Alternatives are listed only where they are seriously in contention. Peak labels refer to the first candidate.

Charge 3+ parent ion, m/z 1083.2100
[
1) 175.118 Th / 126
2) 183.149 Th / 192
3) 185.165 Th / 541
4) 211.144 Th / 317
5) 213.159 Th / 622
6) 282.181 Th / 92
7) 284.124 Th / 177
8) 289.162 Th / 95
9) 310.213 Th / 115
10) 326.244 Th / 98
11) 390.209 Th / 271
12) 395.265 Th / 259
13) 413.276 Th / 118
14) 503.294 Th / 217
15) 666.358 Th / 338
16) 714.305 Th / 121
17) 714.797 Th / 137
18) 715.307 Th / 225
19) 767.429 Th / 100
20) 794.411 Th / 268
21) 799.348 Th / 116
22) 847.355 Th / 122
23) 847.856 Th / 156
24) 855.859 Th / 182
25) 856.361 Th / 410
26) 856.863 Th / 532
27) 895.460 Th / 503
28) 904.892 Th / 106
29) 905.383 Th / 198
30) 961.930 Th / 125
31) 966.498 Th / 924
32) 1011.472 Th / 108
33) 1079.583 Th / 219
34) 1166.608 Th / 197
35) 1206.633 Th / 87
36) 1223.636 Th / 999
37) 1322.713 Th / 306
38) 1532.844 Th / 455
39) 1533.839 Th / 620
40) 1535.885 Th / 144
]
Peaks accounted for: 175.118: y1 +R, 289.162: y2 +N, 390.209: y3 +T, 503.294: y4 +L, 666.358: y5 +Y, 794.411: y6 +Q, 895.460: y7 +T, 966.498: y8 +A, 1079.583: y9 +I, 1166.608: y10 +S, 1223.636: y11 +G, 1322.713: y12 +V, 1532.844: y14 +PL, 183.149: internal PL-CO, 185.165: internal LV-CO, 211.144: internal PL, 213.159: internal LV, 284.124: internal PAD, 310.213: internal PLV, 1533.839: y14+i
Ranking:
1) (+42.01)-LLSIC(+57.02)SLLTDC(+57.02)NPADPLVGSIATQYLTNR | 0.90
Formula: C140H231N37O47S2
Calculated monoisotopic mass: 3246.6265 Da
Intensity explained: 69%
Cleavages seen: 13 of 28
From protein: Ubiquitin-conjugating enzyme E2 E3 (UBE2E3, Q969T4)
Protein's organism: Homo sapiens
Observed mass: 3246.608 Da
Order taken from the database: L1-D15, P16-L17

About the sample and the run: Sample organism: Homo sapiens. Method used for fragmentation: HCD.